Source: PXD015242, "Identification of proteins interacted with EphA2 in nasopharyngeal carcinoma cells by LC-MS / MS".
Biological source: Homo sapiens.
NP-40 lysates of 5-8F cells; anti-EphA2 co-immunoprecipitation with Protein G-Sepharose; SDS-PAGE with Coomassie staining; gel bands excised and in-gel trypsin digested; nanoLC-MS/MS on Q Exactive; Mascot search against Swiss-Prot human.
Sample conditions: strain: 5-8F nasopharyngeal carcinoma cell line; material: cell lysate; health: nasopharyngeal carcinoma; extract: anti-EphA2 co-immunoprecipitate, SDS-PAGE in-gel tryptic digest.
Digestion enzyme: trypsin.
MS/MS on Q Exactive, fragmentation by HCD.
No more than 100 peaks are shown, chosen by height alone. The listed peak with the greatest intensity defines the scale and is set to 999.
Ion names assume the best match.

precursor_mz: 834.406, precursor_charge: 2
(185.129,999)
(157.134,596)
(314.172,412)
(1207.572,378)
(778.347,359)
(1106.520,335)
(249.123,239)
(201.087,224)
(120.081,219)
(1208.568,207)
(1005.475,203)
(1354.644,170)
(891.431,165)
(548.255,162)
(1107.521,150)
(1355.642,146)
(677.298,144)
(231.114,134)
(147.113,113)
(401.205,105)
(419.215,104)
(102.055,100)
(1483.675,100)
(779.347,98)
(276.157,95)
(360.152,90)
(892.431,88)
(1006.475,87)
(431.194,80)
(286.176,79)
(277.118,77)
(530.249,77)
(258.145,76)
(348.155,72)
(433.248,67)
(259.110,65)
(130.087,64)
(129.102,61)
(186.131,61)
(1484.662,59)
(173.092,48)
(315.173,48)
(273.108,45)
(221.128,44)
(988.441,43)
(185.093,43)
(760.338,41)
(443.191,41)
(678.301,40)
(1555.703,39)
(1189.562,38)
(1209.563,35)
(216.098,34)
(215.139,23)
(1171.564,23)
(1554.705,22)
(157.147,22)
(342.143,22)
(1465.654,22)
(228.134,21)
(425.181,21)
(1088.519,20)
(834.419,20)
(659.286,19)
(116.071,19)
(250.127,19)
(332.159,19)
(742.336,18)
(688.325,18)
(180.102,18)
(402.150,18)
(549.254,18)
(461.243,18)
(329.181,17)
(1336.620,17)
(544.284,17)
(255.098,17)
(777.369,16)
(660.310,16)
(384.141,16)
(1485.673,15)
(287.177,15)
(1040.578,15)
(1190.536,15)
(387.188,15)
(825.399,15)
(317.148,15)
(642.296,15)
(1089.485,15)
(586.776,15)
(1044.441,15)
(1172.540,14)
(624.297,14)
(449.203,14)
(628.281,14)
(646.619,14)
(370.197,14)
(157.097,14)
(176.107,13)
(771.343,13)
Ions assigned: {"147.113": "y1", "276.157": "y2", "419.215": "y3", "548.255": "y4", "677.298": "y5", "778.347": "y6", "891.431": "y7", "1005.475": "y8", "1106.520": "y9", "1207.572": "y10", "1354.644": "y11", "1483.675": "y12", "742.336": "y12 2+", "1554.705": "y13", "185.129": "b2", "314.172": "b3", "461.243": "b4", "777.369": "b7", "129.102": "y1-H2O", "130.087": "y1-NH3", "258.145": "y2-H2O", "401.205": "y3-H2O", "530.249": "y4-H2O", "659.286": "y5-H2O", "988.441": "y8-NH3", "1088.519": "y9-H2O", "1089.485": "y9-NH3", "1189.562": "y10-H2O", "1190.536": "y10-NH3", "1336.620": "y11-H2O", "1465.654": "y12-H2O", "544.284": "b5-H2O", "157.134": "a2", "286.176": "a3", "433.248": "a4", "825.399": "parent-H2O 2+", "173.092": "internal-AE-CO", "201.087": "internal-AE", "215.139": "internal-LT", "216.098": "internal-TN", "221.128": "internal-FT-CO", "228.134": "internal-NL", "231.114": "internal-FT-H2O", "249.123": "internal-FT", "255.098": "internal-EE(me)-H2O", "259.110": "internal-EF-H2O", "273.108": "internal-EE(me)", "277.118": "internal-EF", "317.148": "internal-TTN", "329.181": "internal-TNL", "348.155": "internal-AEF", "384.141": "internal-EEE(me)-H2O", "402.150": "internal-EEE(me)", "449.203": "internal-AEFT", "102.055": "E immonium", "120.081": "F immonium", "186.131": "b2 13C", "250.127": "internal-FT 13C", "287.177": "a3 13C", "315.173": "b3 13C", "549.254": "y4 13C", "678.301": "y5 13C", "779.347": "y6 13C", "892.431": "y7 13C", "1006.475": "y8 13C", "1107.521": "y9 13C", "1208.568": "y10 13C", "1209.563": "y10 13C2", "1355.642": "y11 13C", "1555.703": "y13 13C"}
Peptide call: IAEFTTNLTEEE(me)EK (prob. 85%)
Modifications: methylation on E12
Elemental formula: C72H114N16O29
Calculated monoisotopic mass: 1666.7938 Da
Intensity explained: 91%
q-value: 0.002
Taxon: Homo sapiens
Order not shown by the fragments: none